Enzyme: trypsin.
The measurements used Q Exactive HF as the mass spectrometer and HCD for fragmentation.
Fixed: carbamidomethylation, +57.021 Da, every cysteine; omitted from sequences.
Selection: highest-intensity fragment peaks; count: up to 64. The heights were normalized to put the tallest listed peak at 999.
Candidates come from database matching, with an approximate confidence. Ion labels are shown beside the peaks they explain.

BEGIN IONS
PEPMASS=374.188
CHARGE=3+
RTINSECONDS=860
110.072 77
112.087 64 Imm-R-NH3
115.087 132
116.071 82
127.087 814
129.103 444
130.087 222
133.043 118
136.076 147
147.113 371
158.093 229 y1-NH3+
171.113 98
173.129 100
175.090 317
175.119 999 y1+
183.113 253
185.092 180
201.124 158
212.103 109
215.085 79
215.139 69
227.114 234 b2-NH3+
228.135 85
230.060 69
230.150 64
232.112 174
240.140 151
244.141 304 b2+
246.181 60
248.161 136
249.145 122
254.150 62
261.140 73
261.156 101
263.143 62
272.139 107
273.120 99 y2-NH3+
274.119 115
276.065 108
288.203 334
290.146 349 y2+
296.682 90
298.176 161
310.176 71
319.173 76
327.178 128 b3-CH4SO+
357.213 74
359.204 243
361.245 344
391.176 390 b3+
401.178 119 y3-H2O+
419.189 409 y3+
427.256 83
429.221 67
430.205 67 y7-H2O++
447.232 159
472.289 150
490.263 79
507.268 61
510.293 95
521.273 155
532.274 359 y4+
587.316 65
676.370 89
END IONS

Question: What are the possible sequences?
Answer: SRM[Oxidation]PTLEDR
Est. probability: 0.99

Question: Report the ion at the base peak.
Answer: m/z 175.119 corresponds to y1+, i.e. the last residue (R), charge 1+.